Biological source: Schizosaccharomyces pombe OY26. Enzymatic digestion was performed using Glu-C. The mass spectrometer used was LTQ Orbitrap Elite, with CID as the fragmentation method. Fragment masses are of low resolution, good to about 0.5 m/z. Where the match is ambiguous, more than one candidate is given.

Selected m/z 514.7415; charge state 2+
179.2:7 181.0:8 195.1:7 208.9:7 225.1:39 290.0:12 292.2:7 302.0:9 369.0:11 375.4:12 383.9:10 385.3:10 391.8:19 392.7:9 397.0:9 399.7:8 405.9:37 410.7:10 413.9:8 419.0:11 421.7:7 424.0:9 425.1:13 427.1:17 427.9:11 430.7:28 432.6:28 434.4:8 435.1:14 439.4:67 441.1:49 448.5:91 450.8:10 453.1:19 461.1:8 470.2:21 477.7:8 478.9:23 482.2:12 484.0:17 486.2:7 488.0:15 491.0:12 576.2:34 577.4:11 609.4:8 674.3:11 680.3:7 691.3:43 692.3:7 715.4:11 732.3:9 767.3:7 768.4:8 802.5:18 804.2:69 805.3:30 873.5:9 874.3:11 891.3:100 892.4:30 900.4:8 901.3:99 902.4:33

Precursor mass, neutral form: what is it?
1027.468 Da, from (m/z − 1.00728) × 2.

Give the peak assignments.
y5+	576.2
y6+ +D	691.3
y7+ +I	804.2
y8+ +S	891.3
b2+ +HS	225.1
b4+ +ID	453.1
b5+ +R	609.4
b6+ +A	680.3
b7+ +S	767.3
y8-NH3+	874.3
b4-H2O+	435.1
y5+ 13C	577.4
y6+ 13C	692.3
y7+ 13C	805.3
y8+ 13C	892.4

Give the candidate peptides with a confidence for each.
HSIDRASQD
Confidence: almost certain, 99%

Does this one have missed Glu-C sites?
Zero missed sites.

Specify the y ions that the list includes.
y5, y6, y7 and y8.

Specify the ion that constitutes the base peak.
Identity of m/z 891.3: y8+ - the last 8 residues (SIDRASQD), charge 1+.

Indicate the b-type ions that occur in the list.
b2, b4, b5, b6 and b7.